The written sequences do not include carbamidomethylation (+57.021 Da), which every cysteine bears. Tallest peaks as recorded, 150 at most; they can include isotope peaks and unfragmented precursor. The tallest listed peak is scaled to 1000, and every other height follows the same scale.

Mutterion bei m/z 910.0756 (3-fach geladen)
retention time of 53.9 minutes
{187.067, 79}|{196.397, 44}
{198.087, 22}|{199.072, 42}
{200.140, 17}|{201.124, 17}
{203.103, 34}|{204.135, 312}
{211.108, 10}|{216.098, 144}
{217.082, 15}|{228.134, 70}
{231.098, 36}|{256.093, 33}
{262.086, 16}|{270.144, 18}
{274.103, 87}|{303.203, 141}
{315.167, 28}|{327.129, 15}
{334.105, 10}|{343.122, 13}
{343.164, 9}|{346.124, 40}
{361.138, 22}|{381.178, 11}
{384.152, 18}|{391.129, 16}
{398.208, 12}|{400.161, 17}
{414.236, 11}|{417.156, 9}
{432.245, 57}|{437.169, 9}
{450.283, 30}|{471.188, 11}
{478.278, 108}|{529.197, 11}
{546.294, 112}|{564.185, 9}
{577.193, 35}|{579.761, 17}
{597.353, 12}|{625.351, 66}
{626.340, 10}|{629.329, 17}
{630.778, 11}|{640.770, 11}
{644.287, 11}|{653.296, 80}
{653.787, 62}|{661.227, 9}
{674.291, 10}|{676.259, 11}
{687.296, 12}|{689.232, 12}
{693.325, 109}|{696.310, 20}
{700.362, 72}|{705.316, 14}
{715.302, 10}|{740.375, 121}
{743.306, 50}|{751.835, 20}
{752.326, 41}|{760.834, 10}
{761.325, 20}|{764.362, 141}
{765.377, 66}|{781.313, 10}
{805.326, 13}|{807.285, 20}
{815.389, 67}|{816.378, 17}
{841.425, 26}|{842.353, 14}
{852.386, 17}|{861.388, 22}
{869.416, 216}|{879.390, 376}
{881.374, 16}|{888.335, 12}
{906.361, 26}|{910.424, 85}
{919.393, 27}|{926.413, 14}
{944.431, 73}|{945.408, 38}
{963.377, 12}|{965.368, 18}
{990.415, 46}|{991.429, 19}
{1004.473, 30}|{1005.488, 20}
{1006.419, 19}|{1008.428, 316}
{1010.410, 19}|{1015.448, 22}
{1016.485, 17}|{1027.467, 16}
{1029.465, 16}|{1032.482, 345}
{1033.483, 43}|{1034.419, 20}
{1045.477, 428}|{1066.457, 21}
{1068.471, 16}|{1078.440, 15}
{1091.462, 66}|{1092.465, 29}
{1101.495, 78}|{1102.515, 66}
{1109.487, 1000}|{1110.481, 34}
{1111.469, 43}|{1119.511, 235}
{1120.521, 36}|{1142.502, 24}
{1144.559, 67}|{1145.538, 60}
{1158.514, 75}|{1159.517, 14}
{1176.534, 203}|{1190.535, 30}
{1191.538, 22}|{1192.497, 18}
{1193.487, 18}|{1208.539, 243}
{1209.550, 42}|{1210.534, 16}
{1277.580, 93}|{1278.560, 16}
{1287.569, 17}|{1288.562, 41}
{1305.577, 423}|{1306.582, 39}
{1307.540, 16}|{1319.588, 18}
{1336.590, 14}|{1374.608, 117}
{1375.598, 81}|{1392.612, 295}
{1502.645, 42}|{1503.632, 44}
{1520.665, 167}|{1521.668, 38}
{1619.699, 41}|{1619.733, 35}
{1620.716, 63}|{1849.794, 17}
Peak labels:
  204.14 y2
  303.20 y3
  432.25 y4
  546.29 y5
  693.33 y6
  764.36 y7
  879.39 y8
  1008.43 y9
  1109.49 y10
  1208.54 y11
  228.13 b2
  478.28 b4
  625.35 b5
  740.38 b6
  869.42 b7
  1032.48 b8
  1119.51 b9
  1176.53 b10
  1305.58 b11
  653.30 b11²⁺
  1392.61 b12
  1520.67 b13
  760.83 b13²⁺
  1619.73 b14
  414.24 y4-H2O
  629.33 y6-CH4SO
  700.36 y7-CH4SO
  815.39 y8-CH4SO
  861.39 y8-H2O
  944.43 y9-CH4SO
  990.42 y9-H2O
  1045.48 y10-CH4SO
  1091.46 y10-H2O
  1190.54 y11-H2O
  1319.59 y12-NH3
  211.11 b2-NH3
  852.39 b7-NH3
  1015.45 b8-NH3
  1101.50 b9-H2O
  1158.51 b10-H2O
  579.76 b10-H2O²⁺
  1287.57 b11-H2O
  1288.56 b11-NH3
  644.29 b11-H2O²⁺
  1374.61 b12-H2O
  1502.65 b13-H2O
  1503.63 b13-NH3
  751.84 b13-H2O²⁺
  752.33 b13-NH3²⁺
  200.14 a2
  450.28 a4
  597.35 a5
  841.43 a7
  1277.58 a11
  198.09 SQ-H2O internal
  199.07 ES-H2O internal
  201.12 VT internal
  203.10 TE-CO internal
  216.10 SQ internal
  217.08 ES internal
  231.10 TE internal
  256.09 SGE-H2O internal
  262.09 M(ox)N internal
  274.10 SGE internal
  315.17 SQV internal
  334.11 DAM(ox) internal
  343.16 NEV internal
  346.12 TED internal
  361.14 SGES internal
  391.13 M(ox)NE internal
  400.16 HFD internal
  437.17 EYSG internal
  1033.48 b8 13C
  1092.47 y10-H2O 13C
  1110.48 y10 13C
  1120.52 b9 13C
  1159.52 b10-H2O 13C
  1191.54 y11-H2O 13C
  1209.55 y11 13C
  1306.58 b11 13C
  1521.67 b13 13C
Candidates:
1) LNIHFDEYSGESQVTEDAM(ox)NEVGK - firm
Modified residues: oxidation on M19 | Theoretical neutral mass: 2727.1970 Da | Precursor error: +2.9 ppm | Bond coverage: 20 of 23 | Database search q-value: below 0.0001 | Residues whose order the peaks leave open: L1-N2, I3-H4, G23-K24

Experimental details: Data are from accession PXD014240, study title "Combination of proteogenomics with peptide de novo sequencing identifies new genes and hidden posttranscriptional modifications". The sample was prepared from Sordaria macrospora. Sample details: strain: R19027 (wild type); genotype: wild type; genome: PRJNA391581; material: mycelium; time: 7 days; medium: BMM liquid medium; method: trypsin digestion, pH 8. Proteolysis: trypsin.